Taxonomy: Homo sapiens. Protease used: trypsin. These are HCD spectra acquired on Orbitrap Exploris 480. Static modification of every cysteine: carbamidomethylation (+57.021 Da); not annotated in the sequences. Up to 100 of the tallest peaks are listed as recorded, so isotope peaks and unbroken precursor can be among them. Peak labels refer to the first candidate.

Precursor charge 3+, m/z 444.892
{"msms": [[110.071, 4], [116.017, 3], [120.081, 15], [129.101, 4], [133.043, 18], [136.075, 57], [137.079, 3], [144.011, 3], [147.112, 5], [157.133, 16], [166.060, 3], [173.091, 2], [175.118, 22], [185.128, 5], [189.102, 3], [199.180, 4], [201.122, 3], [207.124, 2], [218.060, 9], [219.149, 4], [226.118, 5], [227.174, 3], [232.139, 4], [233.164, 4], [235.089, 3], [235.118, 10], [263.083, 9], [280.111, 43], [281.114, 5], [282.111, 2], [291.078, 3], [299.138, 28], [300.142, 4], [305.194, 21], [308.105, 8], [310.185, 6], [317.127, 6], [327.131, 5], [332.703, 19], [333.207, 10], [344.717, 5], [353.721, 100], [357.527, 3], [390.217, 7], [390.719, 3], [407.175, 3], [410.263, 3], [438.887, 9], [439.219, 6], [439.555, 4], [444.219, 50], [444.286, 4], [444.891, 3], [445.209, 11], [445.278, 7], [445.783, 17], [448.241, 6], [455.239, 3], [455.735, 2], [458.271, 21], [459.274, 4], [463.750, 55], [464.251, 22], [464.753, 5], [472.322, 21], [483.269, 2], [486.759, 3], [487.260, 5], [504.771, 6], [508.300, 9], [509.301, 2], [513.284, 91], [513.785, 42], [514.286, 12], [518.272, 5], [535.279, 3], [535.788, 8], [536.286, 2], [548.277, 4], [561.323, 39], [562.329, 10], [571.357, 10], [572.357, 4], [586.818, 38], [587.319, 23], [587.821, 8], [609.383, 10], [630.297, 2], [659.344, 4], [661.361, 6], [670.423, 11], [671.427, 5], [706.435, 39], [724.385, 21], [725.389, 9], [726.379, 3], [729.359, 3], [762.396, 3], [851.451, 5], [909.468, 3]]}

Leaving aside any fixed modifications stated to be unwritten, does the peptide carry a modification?
None to report.

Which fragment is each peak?
175.118 y1 +R, 508.300 y4 +PVH, 332.703 y5²⁺ +R, 390.217 y6²⁺ +D, 463.750 y7²⁺ +F, 513.284 y8²⁺ +V, 586.818 y9²⁺ +F, 308.105 b2 +CF, 407.175 b3 +V, 762.396 y6-NH3, 909.468 y7-NH3, 455.239 y7-NH3²⁺, 504.771 y8-NH3²⁺, 133.043 a1, 280.111 a2, 438.887 parent-H2O³⁺, 444.891 parent³⁺, 518.272 internal VFDR, 110.071 imm H, 120.081 imm F, 281.114 a2+i, 333.207 y5²⁺+i, 390.719 y6²⁺+i, 439.219 parent-H2O³⁺+i, 439.555 parent-H2O³⁺+2i, 464.251 y7²⁺+i, 464.753 y7²⁺+2i, 509.301 y4+i, 513.785 y8²⁺+i, 514.286 y8²⁺+2i, 587.319 y9²⁺+i, 587.821 y9²⁺+2i

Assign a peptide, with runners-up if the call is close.
CFVFDRPVHR
Certainty: 0.99